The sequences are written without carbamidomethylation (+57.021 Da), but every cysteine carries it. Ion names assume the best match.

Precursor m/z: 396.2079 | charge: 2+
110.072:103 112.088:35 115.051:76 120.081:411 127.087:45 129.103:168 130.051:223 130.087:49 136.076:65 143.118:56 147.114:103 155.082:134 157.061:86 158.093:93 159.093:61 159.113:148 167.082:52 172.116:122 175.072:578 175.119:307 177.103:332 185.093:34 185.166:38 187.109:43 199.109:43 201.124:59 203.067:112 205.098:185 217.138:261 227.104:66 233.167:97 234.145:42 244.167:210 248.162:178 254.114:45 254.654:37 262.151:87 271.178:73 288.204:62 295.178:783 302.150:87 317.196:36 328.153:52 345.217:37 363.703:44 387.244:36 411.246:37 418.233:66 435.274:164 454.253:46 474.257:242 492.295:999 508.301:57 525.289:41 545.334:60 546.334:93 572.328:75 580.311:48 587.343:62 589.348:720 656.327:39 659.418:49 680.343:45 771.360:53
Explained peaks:
  175.119 y1
  288.204 y2
  435.274 y3
  492.295 y4
  589.348 y5
  295.178 y5 2+
  203.067 b2
  158.093 y1-NH3
  271.178 y2-NH3
  175.072 a2
  127.087 internal-PG-CO
  155.082 internal-PG
  167.082 internal-SP-H2O
  177.103 internal-GF-CO
  185.093 internal-SP
  205.098 internal-GF
  302.150 internal-PGF
  112.088 Imm-R-NH3
  120.081 Imm-F
Rank 1: DSPGFLR
Estimated probability: 0.95
Error: +4.9 ppm | Share of listed intensity explained: 59% | Backbone bonds with an ion: 5 of 6 | Protein match: E3 ubiquitin-protein ligase HECTD1 (HECTD1, Q9ULT8) | Precursor neutral mass: 790.401 Da

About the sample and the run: Sample species: Homo sapiens. The study sought to define the protein interaction partners of DDHD2, whose mutation causes spastic paraplegia type 54. FLAG-tagged DDHD2 was transiently expressed in 293T cells treated with oleic acid, immunoprecipitated with anti-FLAG beads, and the co-purified proteins were identified by mass spectrometry. 293T cells transfected with FLAG-DDHD2, treated 24 h with oleic acid, lysed in NP-40; anti-FLAG immunoprecipitation, FLAG peptide elution; LC-MS/MS on Orbitrap Fusion Lumos. Enzyme: trypsin. These are HCD spectra acquired on Orbitrap Fusion Lumos.